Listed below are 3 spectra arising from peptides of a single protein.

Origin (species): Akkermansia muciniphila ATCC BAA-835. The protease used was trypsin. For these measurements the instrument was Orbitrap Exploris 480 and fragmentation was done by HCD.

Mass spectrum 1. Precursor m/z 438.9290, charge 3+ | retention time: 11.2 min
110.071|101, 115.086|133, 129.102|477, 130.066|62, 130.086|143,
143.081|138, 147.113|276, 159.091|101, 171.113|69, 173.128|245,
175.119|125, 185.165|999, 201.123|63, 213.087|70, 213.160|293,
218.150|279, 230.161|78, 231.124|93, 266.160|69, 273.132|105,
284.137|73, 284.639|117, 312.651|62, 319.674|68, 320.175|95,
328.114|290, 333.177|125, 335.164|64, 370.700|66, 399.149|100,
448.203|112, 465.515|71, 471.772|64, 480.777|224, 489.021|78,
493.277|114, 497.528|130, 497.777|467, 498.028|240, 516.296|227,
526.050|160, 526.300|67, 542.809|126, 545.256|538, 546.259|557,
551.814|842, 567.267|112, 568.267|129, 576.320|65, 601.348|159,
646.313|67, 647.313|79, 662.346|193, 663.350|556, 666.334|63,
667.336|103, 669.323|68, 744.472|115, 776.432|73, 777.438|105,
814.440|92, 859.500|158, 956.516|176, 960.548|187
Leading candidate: LVAATDAERLKK, 0.99
Peak assignments:
ion	m/z
y1-H2O	129.10
y1-NH3	130.09
y1	147.11
a2	185.17
b2	213.16
y8-H2O++	471.77
y8++	480.78
y9++	516.30
y10-H2O++	542.81
y10++	551.81
b11-NH3++	576.32
y11++	601.35
y6	744.47
y7	859.50
y8	960.55
Apparently also in the isolation window: KHWDVTPDDAK [z=3] - y2 218.15, b2 266.16, y3 333.18, y4 448.20, y5 545.26, b4 567.27, b5 666.33

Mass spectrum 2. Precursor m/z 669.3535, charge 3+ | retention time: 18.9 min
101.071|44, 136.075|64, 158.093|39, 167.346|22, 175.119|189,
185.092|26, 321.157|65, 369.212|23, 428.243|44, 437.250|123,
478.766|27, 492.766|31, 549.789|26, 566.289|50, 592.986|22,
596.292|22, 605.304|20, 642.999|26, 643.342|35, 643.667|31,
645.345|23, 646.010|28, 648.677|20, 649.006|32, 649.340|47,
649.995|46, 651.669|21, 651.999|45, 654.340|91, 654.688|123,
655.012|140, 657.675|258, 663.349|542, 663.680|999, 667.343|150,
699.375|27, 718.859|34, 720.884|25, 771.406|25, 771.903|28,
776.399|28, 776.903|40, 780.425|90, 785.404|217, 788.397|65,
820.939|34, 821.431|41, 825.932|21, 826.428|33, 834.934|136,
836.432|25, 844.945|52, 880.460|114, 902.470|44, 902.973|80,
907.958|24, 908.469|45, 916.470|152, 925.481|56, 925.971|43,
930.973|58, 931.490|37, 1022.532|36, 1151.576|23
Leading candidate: QTAIRERENQLTEVYR, 0.99
Peak assignments:
ion	m/z
a1	101.07
immonium Y	136.08
y1-NH3	158.09
y1	175.12
y2-NH3	321.16
b7++	428.24
y3	437.25
b8++	492.77
b9++	549.79
y4	566.29
y14+++	592.99
b10-NH3++	605.30
y5-H2O	649.34
y10++	654.34
precursor-H2O+++	663.35
precursor-NH3+++	663.68
y5	667.34
b6	699.38
y11++	718.86
b12++	720.88
b13-H2O++	776.40
b13-H2O++ M+1	776.90
y6	780.43
b13++	785.40
y12-NH3++	788.40
b14-H2O++	825.93
b14-NH3++	826.43
b14++	834.93
y13-NH3++	844.95
y14-NH3++	880.46
b15-NH3++	907.96
b15++	916.47
y15-NH3++	930.97
y8	1022.53
y9	1151.58

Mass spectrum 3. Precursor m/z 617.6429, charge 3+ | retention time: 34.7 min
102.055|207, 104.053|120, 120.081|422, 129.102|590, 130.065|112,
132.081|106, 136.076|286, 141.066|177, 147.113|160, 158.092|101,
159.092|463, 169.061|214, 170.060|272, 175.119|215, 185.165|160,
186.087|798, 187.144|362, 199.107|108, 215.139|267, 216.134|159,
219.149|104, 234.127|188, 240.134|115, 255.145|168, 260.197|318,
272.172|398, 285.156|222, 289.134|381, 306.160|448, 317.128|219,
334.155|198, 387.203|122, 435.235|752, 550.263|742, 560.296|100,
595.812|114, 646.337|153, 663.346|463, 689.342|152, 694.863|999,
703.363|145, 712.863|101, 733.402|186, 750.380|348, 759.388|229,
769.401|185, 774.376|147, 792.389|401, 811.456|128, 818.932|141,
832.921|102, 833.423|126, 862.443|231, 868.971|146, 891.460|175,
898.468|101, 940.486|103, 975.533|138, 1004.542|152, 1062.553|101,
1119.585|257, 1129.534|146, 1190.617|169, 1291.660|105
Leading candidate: WFEPTAGSLEAMRDLK, 0.99
Peak assignments:
ion	m/z
immonium E	102.06
immonium M	104.05
immonium F	120.08
y1-H2O	129.10
y1	147.11
immonium W	159.09
y2	260.20
a2	306.16
b2	334.16
y10++	560.30
y11++	595.81
y12++	646.34
y13++	694.86
y6	733.40
y14-H2O++	750.38
y14++	759.39
y15++	832.92
y15++ M+1	833.42
y7	862.44
y8	975.53
y9	1062.55
y10	1119.59
y11	1190.62
y12	1291.66
Apparently also in the isolation window: ANVFSKPDFQKEAQKNFVLVELDYPR [z=5] - y1 175.12, b2 186.09, y2 272.17, b3 285.16, y3 435.24, y4 550.26, y5 663.35, y6 792.39, y7 891.46, y8 1004.54

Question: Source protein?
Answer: Uncharacterized protein (Amuc_1473, B2UL22).

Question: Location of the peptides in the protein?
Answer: QTAIRERENQLTEVYR (259-274), WFEPTAGSLEAMRDLK (287-302), LVAATDAERLKK (303-314).

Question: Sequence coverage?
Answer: 44/408 residues (11%).